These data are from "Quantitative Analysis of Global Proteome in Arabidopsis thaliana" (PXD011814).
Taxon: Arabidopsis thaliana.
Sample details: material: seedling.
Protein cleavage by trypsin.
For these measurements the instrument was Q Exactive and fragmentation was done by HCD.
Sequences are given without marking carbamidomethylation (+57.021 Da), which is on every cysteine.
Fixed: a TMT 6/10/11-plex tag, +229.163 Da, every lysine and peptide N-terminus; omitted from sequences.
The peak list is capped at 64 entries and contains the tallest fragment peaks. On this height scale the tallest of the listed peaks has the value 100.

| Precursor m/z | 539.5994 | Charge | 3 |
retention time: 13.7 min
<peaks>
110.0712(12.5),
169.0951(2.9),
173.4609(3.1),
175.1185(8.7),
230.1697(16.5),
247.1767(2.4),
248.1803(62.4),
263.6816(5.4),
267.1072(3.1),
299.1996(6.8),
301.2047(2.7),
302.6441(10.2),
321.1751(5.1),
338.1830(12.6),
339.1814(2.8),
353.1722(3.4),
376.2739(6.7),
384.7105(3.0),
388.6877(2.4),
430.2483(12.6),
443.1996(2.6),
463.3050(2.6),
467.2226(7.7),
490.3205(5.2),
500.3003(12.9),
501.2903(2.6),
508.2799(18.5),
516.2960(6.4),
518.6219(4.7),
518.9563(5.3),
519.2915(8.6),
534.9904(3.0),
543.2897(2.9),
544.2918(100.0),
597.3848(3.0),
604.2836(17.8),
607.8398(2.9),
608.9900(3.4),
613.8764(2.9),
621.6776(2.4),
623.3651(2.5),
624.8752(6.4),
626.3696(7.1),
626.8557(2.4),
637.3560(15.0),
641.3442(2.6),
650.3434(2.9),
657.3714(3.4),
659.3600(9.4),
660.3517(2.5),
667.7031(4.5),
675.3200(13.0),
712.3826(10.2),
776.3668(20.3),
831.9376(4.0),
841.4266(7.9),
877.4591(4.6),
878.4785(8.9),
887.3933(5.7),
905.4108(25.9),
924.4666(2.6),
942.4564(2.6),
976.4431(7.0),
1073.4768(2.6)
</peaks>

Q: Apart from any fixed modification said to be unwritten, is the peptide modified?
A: Nope.

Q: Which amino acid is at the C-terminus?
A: R (arginine).

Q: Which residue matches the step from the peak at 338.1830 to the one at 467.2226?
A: With a residue mass of 129.0426, glutamate (E) matches the gap of 129.0396.

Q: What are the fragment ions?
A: 544.2918 = b3, 905.4108 = y7, 776.3668 = y6, 604.2836 = y4, 230.1697 = tag ion, 675.3200 = y5, 430.2483 = b2, 338.1830 = y2, 110.0712 = imm. H, 302.6441 = y4++, 712.3826 = b5, 175.1185 = y1, 841.4266 = b6, 467.2226 = y3, 976.4431 = y8, 516.2960 = a3, 887.3933 = y7-H2O, 267.1072 = int. HE, 169.0951 = int. PA, 301.2047 = b1, 924.4666 = b7-H2O, 641.3442 = b4, 388.6877 = y6++

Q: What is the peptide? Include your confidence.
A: AENPAETAHEYR [0.99]

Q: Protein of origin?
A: Uridine 5'-monophosphate synthase (PYRE-F, Q42586), residues 452 to 463; number of other genes with the same peptide: 1.